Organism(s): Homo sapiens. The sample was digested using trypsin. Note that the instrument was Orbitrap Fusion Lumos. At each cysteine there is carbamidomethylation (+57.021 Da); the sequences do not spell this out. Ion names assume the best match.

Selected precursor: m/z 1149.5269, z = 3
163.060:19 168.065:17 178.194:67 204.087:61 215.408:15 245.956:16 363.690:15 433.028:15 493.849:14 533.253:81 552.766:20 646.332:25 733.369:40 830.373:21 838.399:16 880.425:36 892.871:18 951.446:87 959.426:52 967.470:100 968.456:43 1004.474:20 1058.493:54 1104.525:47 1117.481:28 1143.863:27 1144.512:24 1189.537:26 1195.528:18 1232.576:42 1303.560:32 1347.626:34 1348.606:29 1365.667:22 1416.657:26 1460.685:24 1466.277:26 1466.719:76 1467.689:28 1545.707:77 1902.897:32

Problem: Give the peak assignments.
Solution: 533.25 y4 | 646.33 y5 | 733.37 y6 | 880.43 y7 | 967.47 y8 | 1104.53 y9 | 552.77 y9^2+ | 1232.58 y10 | 1347.63 y11 | 1460.69 y12 | 838.40 y14^2+ | 951.45 y16^2+ | 830.37 b7 | 959.43 b8 | 1058.49 b9 | 1189.54 b10 | 1303.56 b11 | 1416.66 b12 | 1545.71 b13 | 1348.61 b23-H2O^2+ | 1143.86 precursor-NH3^3+

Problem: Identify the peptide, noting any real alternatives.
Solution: VSNTQYHEVMNLEPENTLDQHSFSLPTCR - 99%

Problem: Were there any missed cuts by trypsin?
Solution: Missed sites: 0.

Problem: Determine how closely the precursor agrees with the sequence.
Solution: Computed m/z 1149.5295, giving -2.3 ppm error.